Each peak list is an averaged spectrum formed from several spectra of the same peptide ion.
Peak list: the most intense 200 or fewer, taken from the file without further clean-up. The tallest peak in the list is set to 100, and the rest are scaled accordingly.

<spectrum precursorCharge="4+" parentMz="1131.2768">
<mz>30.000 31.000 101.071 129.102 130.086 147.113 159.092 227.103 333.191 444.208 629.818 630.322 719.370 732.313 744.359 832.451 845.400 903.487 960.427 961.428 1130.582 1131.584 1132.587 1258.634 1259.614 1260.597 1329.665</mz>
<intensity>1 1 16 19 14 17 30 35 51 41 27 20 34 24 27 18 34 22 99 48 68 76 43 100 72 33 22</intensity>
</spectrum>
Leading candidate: WGC(cam)SQILDPDSPYIALSC(cam)AGGNWITAETEAPEEAISDLAWK, 0.90
Mods: carbamidomethylation on C3 and carbamidomethylation on C18 | Elemental formula: C200H297N49O67S2 | Matched intensity: 63% | Backbone bonds with an ion: 10 of 40 | Organism: Escherichia coli | Order not fixed by the main ion series: W1-I6, P9-E29, P31-E33, S36-A39
Annotation:
147.113 → y1
333.191 → y2
719.370 → y6
832.451 → y7
903.487 → y8
1258.634 → y11
629.818 → y11++
1329.665 → y12
732.313 → b6
845.400 → b7
960.427 → b8
129.102 → y1-H2O
130.086 → y1-NH3
227.103 → internal-PE
101.071 → immonium Q
159.092 → immonium W
630.322 → y11++ 13C
961.428 → b8 13C

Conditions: The sample derives from Escherichia coli. Fragmentation was done with HCD.